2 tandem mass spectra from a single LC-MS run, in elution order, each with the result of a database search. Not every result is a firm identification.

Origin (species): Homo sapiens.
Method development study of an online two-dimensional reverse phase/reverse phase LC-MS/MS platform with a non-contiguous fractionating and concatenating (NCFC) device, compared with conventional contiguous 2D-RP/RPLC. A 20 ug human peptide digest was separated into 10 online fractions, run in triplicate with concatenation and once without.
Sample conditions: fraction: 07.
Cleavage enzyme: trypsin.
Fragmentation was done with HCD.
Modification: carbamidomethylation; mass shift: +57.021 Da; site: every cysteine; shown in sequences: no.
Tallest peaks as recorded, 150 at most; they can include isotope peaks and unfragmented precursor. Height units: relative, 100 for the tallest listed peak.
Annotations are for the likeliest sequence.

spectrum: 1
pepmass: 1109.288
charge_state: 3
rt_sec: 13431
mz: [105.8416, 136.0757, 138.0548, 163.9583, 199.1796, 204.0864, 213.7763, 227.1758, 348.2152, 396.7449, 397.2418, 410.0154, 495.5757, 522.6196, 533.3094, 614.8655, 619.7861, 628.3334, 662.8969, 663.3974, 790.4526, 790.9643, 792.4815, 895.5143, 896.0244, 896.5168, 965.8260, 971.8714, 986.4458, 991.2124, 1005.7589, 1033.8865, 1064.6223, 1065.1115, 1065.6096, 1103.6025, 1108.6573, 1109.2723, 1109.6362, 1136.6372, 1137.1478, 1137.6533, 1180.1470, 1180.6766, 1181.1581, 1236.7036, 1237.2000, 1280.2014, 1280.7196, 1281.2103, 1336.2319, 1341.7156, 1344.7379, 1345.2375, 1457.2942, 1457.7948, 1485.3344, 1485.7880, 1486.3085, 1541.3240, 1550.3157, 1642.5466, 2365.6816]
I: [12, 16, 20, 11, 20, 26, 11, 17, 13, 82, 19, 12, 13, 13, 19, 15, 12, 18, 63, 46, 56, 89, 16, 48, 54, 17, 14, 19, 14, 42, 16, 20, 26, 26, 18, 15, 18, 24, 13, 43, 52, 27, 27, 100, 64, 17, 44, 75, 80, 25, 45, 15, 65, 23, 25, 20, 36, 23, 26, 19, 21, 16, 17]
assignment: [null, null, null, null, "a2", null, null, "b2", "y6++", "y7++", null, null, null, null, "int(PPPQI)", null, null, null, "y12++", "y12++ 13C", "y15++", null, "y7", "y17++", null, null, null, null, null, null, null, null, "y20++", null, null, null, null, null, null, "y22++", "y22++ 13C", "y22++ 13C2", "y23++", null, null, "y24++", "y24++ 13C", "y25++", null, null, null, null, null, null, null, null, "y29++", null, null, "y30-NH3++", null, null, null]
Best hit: ILEGPQQSLSGSPLQPIPASPPPQIPPGLRPR as its M+1 isotope (prob. 0.60) or ILEGPQQ(+0.98)SLSGSPLQPIPASPPPQIPPGLRPR (prob. 0.30)

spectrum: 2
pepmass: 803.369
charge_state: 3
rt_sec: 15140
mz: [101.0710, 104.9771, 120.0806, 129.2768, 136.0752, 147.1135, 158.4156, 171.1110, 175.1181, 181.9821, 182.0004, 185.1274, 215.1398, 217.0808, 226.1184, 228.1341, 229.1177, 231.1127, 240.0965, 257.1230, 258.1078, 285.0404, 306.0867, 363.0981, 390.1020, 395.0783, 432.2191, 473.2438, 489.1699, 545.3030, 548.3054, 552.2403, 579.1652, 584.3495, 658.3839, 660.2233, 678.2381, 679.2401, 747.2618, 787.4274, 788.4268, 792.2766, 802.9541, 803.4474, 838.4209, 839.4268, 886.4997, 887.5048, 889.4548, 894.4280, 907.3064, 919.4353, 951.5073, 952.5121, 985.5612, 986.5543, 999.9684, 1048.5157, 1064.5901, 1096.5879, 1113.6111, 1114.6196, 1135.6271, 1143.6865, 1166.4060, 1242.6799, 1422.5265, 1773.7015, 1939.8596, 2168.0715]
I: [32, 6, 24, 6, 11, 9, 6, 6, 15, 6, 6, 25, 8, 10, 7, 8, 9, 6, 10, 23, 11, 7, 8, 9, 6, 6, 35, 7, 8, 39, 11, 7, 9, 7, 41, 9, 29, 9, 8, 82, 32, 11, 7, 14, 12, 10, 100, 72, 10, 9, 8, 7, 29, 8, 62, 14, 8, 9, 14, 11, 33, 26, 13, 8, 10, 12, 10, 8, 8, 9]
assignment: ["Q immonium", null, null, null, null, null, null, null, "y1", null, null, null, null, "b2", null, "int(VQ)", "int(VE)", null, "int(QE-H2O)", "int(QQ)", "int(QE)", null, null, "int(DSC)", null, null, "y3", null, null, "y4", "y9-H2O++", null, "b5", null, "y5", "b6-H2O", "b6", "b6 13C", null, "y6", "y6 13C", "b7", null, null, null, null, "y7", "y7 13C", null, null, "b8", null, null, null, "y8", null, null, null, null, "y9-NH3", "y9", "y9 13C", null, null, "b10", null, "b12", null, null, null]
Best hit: TDSCDVNDCVQQVVELLQER as its M+1 isotope (prob. 0.90)